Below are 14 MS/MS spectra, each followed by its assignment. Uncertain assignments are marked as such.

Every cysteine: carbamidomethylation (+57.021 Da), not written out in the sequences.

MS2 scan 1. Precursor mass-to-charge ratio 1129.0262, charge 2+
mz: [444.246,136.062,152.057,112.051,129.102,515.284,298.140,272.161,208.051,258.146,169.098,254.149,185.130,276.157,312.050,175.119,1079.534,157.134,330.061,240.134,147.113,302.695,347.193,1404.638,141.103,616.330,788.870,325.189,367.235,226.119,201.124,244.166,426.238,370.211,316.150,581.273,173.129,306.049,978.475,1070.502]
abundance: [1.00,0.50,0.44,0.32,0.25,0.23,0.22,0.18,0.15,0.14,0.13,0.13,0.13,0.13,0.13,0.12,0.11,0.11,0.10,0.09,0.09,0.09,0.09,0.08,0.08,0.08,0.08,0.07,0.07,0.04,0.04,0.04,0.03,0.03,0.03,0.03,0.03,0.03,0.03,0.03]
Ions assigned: -
Peptide call: unidentified

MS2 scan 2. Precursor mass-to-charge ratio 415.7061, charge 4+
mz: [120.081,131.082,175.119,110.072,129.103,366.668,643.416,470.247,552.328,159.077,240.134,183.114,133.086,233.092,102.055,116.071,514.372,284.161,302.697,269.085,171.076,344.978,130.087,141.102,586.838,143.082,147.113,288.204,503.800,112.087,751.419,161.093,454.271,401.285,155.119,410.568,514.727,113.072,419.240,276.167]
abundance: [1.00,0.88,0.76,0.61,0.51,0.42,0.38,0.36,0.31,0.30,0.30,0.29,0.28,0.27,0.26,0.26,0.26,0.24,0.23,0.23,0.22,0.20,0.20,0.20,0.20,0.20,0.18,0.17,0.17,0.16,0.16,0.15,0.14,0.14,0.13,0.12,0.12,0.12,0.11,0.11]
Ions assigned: -
Peptide call: unassigned

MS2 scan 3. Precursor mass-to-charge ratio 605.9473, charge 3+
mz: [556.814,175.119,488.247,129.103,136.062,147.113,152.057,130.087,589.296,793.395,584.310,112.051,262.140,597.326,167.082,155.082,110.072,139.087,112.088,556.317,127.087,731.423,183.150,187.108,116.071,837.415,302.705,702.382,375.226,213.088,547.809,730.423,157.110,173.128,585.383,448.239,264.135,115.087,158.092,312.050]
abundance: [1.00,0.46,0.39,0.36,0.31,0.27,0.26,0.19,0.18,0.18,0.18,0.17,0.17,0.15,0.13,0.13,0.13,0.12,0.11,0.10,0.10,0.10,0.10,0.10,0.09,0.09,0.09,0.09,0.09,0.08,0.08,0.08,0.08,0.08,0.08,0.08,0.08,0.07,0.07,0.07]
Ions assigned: -
Peptide call: no reliable match

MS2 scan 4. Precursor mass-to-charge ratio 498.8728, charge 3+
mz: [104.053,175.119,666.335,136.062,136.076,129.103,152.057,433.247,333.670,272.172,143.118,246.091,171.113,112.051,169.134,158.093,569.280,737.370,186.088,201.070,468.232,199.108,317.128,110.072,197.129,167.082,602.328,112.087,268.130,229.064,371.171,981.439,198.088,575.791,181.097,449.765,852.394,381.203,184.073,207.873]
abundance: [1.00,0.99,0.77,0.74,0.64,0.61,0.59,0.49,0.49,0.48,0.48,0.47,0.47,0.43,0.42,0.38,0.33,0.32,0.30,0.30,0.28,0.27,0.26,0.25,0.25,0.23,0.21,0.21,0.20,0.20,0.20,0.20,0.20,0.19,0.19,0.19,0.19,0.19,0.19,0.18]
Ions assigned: {"175.119": "y(1) +R", "246.091": "b(2) +MN", "317.128": "b(3) +A", "158.093": "y(1)-NH3", "381.203": "y(3)-H3PO4", "468.232": "y(4)-H3PO4", "569.280": "y(5)-H3PO4", "666.335": "y(6)-H3PO4", "333.670": "y(6)-H3PO4 2+", "737.370": "y(7)-H3PO4", "852.394": "y(8)-H3PO4", "981.439": "y(9)-H3PO4", "229.064": "b(2)-NH3", "143.118": "AV-CO internal", "171.113": "AV internal", "181.097": "PT-H2O internal", "186.088": "NA internal", "199.108": "PT internal", "104.053": "imm M", "110.072": "imm H", "112.087": "imm R-NH3"}
Peptide call: MNAVEDAPTSHS[+79.9663]R
Confidence: about even, 60%
Not ruled out: MNAVEDAPTS[+79.9663]HSR - less likely, 30%; MNAVEDAPT[+79.9663]SHSR - less likely, 5%
Too few site-determining ions to place the modification firmly.

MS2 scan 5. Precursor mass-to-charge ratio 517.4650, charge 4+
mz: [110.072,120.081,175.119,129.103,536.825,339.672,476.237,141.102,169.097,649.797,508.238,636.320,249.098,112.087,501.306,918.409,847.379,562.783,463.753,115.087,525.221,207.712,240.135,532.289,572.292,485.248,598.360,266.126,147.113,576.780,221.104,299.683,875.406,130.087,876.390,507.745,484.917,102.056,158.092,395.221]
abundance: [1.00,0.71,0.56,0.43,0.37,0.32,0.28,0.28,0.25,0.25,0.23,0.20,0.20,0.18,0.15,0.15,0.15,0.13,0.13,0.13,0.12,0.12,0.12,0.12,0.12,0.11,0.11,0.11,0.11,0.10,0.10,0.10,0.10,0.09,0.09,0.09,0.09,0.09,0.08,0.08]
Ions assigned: -
Peptide call: none found

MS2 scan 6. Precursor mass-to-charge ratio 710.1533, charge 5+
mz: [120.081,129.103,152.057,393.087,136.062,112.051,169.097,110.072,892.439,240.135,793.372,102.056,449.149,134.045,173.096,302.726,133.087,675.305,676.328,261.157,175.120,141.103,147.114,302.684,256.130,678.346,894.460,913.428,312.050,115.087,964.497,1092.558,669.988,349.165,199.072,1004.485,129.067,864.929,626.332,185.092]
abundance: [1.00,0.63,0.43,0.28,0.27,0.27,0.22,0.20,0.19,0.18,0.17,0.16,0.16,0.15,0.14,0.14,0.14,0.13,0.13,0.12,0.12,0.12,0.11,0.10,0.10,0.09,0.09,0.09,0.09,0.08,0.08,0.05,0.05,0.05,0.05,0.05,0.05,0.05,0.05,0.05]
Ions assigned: -
Peptide call: unassigned

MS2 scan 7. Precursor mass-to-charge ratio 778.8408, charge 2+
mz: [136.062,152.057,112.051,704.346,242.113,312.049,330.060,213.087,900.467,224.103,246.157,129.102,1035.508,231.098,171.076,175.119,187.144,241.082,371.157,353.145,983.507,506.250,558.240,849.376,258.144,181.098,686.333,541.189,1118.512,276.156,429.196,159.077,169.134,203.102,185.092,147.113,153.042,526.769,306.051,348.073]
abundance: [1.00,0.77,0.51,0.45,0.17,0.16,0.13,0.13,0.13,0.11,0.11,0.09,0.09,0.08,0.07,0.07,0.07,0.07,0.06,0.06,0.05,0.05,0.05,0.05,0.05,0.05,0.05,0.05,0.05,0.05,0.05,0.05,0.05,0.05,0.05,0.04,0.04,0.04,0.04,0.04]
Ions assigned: {"147.113": "y(1) +K", "276.156": "y(2) +E", "506.250": "y(4) +TE", "704.346": "y(6) +PT", "900.467": "y(8) +PV", "159.077": "b(2) +AS", "129.102": "y(1)-H2O", "258.144": "y(2)-H2O", "686.333": "y(6)-H2O", "983.507": "y(9)-H3PO4", "242.113": "b(3)-H2O", "371.157": "b(4)-H2O", "429.196": "PTTE internal", "558.240": "PTTEE internal"}
Peptide call: ASTEST[+79.9663]PVPTTEEK
Confidence: more likely than not, 80%
Not ruled out: ASTES[+79.9663]TPVPTTEEK - less likely, 10%
Too few site-determining ions to place the modification firmly.

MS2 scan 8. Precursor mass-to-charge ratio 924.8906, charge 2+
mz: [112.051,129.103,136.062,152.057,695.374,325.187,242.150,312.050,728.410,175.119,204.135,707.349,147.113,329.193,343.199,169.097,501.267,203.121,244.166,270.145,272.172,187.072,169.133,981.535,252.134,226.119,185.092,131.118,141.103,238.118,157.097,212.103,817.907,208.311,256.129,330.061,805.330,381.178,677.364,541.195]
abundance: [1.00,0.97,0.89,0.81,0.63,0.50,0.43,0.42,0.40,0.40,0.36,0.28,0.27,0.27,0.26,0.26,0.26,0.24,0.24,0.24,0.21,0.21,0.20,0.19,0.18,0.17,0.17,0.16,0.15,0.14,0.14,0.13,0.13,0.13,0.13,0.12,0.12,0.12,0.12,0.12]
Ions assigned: -
Peptide call: unknown

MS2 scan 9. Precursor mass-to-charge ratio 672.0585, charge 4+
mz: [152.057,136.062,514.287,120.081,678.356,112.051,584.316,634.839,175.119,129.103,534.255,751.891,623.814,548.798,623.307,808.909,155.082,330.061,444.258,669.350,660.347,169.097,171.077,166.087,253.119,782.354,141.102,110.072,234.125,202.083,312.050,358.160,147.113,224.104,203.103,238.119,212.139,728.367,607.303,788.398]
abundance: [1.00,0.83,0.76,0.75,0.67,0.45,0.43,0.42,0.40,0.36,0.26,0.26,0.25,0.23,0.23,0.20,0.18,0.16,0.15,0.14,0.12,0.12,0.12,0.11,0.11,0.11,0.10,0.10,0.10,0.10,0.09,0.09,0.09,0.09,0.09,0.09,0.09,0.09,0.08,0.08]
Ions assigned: -
Peptide call: unidentified

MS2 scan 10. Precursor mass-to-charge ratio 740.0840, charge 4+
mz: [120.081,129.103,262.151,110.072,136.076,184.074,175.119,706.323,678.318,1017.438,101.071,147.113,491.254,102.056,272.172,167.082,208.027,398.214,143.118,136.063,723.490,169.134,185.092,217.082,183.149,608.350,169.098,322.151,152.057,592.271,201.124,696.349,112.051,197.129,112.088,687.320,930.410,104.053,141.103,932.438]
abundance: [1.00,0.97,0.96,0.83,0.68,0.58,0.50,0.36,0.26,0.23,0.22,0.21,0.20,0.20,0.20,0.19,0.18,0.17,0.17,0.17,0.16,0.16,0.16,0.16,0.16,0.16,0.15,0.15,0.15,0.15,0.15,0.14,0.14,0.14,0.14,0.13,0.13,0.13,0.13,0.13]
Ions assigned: -
Peptide call: not identified

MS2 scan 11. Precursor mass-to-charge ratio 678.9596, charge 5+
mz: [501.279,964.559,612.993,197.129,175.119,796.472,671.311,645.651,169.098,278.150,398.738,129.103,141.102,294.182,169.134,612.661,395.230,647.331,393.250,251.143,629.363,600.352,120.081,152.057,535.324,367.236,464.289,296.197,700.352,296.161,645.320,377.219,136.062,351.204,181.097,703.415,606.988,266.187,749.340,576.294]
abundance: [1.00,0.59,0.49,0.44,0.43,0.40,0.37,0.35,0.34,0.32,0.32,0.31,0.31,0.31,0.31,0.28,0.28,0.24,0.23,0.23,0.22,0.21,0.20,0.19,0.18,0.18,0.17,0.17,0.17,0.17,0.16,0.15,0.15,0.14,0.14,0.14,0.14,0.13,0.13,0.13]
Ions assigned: -
Peptide call: unassigned

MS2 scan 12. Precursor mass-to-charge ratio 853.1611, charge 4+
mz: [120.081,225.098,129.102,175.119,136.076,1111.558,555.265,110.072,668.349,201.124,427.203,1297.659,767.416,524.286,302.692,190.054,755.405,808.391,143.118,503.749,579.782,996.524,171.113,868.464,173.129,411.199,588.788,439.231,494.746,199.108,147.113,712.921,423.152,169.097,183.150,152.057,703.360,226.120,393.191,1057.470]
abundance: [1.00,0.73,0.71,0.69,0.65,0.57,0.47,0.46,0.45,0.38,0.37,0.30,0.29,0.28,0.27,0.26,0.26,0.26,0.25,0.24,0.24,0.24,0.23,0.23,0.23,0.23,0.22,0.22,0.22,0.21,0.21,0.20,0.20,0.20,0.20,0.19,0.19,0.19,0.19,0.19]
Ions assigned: -
Peptide call: no reliable match

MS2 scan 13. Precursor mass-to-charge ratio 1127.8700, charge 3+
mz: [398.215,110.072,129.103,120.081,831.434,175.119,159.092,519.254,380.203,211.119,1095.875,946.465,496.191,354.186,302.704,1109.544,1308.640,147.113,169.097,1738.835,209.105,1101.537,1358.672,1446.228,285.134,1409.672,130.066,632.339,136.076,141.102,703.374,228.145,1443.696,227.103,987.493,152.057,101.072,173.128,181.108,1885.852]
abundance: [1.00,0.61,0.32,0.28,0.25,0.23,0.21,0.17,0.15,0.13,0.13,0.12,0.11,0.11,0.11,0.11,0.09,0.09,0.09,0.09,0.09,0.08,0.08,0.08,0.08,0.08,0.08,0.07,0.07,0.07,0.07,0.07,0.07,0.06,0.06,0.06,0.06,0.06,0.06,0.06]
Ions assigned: -
Peptide call: unknown

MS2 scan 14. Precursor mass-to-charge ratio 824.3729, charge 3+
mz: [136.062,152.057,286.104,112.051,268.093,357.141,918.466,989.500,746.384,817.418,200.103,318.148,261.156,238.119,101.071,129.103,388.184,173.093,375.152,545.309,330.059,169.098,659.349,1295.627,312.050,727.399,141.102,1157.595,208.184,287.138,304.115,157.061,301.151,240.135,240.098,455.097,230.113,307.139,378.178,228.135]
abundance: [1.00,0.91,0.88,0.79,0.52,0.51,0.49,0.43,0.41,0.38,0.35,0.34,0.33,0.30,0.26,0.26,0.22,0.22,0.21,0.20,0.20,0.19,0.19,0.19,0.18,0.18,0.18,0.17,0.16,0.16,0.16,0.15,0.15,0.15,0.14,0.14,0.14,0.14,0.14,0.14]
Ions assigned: -
Peptide call: no reliable match

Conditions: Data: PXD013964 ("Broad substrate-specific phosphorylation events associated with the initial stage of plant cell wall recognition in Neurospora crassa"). Sample organism: Neurospora crassa. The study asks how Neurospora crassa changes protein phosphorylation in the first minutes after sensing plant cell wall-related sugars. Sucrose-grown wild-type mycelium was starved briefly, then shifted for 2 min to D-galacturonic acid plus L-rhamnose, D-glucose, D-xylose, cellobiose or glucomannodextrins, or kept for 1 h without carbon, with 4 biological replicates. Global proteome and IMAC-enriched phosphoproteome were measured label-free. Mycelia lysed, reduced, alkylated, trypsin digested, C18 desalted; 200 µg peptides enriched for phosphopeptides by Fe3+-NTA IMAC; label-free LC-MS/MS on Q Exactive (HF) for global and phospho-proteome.